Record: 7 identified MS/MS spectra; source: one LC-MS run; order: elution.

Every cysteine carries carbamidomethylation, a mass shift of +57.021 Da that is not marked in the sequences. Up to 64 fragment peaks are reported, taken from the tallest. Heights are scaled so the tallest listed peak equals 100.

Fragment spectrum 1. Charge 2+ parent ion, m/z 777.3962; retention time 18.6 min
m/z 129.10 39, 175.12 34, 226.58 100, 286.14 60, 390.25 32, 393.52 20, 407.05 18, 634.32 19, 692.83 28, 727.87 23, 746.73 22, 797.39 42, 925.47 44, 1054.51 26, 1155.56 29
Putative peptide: VADLTEKYEDSKR 99%
Peaks accounted for:
175.12	y1 +R
390.25	y3 +SK
634.32	y5 +ED
797.39	y6 +Y
925.47	y7 +K
1054.51	y8 +E
1155.56	y9 +T
727.87	y12²⁺ +ADL
286.14	b3 +VAD

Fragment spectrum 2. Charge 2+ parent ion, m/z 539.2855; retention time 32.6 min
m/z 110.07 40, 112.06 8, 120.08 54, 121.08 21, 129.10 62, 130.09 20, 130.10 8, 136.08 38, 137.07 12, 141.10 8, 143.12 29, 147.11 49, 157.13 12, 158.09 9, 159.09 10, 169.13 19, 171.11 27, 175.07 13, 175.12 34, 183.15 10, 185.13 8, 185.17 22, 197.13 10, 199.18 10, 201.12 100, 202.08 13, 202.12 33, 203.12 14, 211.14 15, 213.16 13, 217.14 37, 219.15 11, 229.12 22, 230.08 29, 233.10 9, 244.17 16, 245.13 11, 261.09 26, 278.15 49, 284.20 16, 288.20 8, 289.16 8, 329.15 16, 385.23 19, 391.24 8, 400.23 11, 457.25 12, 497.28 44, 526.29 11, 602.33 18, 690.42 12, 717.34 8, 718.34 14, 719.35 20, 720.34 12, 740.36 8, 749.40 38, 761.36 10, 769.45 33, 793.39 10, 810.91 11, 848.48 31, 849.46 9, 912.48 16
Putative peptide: DSNATVVLMK 90%
Peaks accounted for:
147.11	y1 +K
278.15	y2 +M
391.24	y3 +L
690.42	y6 +TVV
129.10	y1-H2O
130.09	y1-NH3
175.07	a2

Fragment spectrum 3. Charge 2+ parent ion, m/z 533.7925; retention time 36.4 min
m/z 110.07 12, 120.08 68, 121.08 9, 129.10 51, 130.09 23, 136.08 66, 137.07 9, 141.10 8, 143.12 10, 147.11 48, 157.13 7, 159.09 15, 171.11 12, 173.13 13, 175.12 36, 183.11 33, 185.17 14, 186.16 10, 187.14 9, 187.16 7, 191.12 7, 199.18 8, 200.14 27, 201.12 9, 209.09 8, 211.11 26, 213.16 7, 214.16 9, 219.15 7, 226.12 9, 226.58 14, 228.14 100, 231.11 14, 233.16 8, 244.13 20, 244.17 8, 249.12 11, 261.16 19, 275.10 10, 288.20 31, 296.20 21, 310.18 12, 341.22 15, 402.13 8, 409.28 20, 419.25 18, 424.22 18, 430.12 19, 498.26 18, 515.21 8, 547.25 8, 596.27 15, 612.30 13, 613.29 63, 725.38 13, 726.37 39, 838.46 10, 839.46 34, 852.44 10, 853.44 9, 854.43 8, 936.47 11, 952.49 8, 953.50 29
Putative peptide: LNLIDSTYK 99%
Peaks accounted for:
147.11	y1 +K
310.18	y2 +Y
498.26	y4 +ST
613.29	y5 +D
726.37	y6 +I
839.46	y7 +L
953.50	y8 +N
228.14	b2 +LN
341.22	b3 +L
129.10	y1-H2O
130.09	y1-NH3
936.47	y8-NH3
211.11	b2-NH3
200.14	a2
136.08	immonium Y

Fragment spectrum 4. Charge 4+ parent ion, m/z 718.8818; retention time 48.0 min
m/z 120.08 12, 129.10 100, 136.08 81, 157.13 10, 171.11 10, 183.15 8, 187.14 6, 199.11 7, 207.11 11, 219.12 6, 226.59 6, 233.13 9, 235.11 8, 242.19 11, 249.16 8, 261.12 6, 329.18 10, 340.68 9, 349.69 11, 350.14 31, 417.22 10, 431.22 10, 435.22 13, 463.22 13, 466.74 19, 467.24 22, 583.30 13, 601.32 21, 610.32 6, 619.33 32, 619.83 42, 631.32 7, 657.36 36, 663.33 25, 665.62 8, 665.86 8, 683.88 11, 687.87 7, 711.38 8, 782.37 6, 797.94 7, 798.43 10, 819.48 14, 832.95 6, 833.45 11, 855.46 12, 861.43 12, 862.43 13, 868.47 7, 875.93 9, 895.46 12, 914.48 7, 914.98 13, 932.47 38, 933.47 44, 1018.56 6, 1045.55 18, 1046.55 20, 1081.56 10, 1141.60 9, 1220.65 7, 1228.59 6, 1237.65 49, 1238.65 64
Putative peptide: M[Oxidation]RPLSPYAIYADLKPPTSPTPASTGPK 90%
Peaks accounted for:
657.36	y7
329.18	y7²⁺
855.46	y9 +PT
1237.65	y13
619.33	y13²⁺
832.95	y17²⁺
914.48	y18²⁺ +Y
601.32	b5
349.69	b6²⁺ +P
861.43	b7 +Y
431.22	b7²⁺
932.47	b8 +A
466.74	b8²⁺
1045.55	b9 +I
129.10	y1-H2O
610.32	y13-H2O²⁺
583.30	b5-H2O
340.68	b6-H2O²⁺
868.47	b8-CH4SO
631.32	b11-H2O²⁺
350.14	YAD internal
463.22	IYAD internal
136.08	immonium Y
467.24	b8²⁺ M+1
619.83	y13²⁺ M+1
833.45	y17²⁺ M+1
862.43	b7 M+1
914.98	y18²⁺ M+1
933.47	b8 M+1
1046.55	b9 M+1
1238.65	y13 M+1
Likely co-fragmented peptide: LPM[Oxidation]SVIDDYTIR/2 at m/z 719.87, with y6 782.37, y7 895.46, y9 1081.56, y10 1228.59

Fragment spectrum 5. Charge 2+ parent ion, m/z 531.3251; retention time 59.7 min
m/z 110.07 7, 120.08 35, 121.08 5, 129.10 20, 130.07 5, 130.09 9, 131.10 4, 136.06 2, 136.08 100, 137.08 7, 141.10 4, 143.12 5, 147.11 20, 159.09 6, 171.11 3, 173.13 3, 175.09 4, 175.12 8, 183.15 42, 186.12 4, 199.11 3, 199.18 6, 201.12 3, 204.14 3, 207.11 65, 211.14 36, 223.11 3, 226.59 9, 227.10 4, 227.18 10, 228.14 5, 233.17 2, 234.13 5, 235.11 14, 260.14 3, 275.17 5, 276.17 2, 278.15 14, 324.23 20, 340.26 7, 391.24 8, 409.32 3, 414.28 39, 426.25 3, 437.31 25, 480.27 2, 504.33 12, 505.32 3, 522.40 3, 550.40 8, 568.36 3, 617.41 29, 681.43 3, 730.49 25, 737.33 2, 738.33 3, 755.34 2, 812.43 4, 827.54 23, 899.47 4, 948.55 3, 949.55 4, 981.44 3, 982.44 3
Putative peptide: YAPLILIMK 99%
Peaks accounted for:
147.11	y1 +K
278.15	y2 +M
391.24	y3 +I
504.33	y4 +L
617.41	y5 +I
730.49	y6 +L
827.54	y7 +P
414.28	y7²⁺
235.11	b2 +YA
129.10	y1-H2O
130.09	y1-NH3
260.14	y2-H2O
207.11	a2
183.15	PL-CO internal
199.18	LI-CO internal
211.14	PL internal
227.18	LI internal
324.23	PLI internal
340.26	LIL internal
437.31	PLIL internal
550.40	PLILI internal
681.43	PLILIM internal
136.08	immonium Y
137.08	immonium Y M+1

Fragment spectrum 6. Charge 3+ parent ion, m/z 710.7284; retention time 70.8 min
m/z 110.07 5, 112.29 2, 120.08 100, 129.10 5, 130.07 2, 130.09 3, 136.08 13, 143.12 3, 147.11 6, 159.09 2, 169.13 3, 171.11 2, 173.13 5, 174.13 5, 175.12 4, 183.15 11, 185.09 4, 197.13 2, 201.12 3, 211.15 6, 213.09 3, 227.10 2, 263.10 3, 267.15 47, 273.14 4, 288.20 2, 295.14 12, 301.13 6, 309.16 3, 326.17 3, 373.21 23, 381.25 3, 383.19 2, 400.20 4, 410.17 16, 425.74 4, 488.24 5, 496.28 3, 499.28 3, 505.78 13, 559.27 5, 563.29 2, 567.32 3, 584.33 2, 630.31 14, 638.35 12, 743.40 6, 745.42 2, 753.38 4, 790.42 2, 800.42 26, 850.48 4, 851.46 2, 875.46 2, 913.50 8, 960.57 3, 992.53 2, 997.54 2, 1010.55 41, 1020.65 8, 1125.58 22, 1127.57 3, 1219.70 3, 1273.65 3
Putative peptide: HARLAMVAFLGFAVQAAATGK 90%
Peaks accounted for:
147.11	y1 +K
745.42	y8
373.21	y8²⁺
567.32	y12²⁺
850.48	b8
425.74	b8²⁺
997.54	b9 +F
499.28	b9²⁺
584.33	b11²⁺ +LG
913.50	b18²⁺
992.53	b20²⁺ +TG
129.10	y1-H2O
130.09	y1-NH3
110.07	immonium H
120.08	immonium F
Likely co-fragmented peptide: FFDPLGLAADPEK/2 at m/z 710.36, with b2 295.14, b3 410.17, y4 488.24, y5 559.27, y6 630.31, y7 743.40, b7 790.42, y8 800.42, y10 1010.55, y11 1125.58

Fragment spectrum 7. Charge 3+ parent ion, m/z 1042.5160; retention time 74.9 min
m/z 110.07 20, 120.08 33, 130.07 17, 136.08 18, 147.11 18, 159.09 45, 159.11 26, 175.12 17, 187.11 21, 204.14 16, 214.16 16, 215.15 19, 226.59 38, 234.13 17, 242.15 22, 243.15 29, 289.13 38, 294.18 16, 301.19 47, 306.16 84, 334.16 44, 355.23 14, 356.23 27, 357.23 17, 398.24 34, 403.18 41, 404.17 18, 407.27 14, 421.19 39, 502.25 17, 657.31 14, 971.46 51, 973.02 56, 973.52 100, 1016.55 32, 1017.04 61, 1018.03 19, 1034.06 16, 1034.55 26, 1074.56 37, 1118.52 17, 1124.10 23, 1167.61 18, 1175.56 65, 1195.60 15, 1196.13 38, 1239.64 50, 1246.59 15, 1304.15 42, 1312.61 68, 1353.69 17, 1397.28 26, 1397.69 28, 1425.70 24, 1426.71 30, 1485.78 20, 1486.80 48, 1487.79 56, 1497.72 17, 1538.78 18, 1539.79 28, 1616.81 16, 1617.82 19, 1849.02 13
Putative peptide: WFSVESGSVDSPPVILIHGFPSQAYSYR 90%
Peaks accounted for:
175.12	y1 +R
971.46	y8
1118.52	y9 +F
1175.56	y10 +G
1312.61	y11 +H
1425.70	y12 +I
1538.78	y13 +L
973.02	y17²⁺
1016.55	y18²⁺ +S
1195.60	y22²⁺
334.16	b2 +WF
421.19	b3 +S
403.18	b3-H2O
502.25	b4-H2O
306.16	a2
294.18	PPV internal
407.27	PPVI internal
110.07	immonium H
120.08	immonium F
136.08	immonium Y
159.09	immonium W
973.52	y17²⁺ M+1
1017.04	y18²⁺ M+1
1426.71	y12 M+1
1539.79	y13 M+1

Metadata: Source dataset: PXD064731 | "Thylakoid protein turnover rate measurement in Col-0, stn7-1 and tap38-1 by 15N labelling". In terms of species, the sample is from Arabidopsis thaliana. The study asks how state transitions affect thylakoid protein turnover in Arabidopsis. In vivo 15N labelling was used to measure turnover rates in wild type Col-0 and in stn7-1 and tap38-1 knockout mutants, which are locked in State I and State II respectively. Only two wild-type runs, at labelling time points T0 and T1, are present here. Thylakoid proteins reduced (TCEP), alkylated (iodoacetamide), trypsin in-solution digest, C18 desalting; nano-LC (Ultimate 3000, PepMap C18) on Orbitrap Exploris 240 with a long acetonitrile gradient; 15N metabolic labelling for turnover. Sample details: strain: Col-0; genotype: wild type; treatment: 15N metabolic labelling. The digestion used trypsin. Setup: Orbitrap Exploris 240, HCD.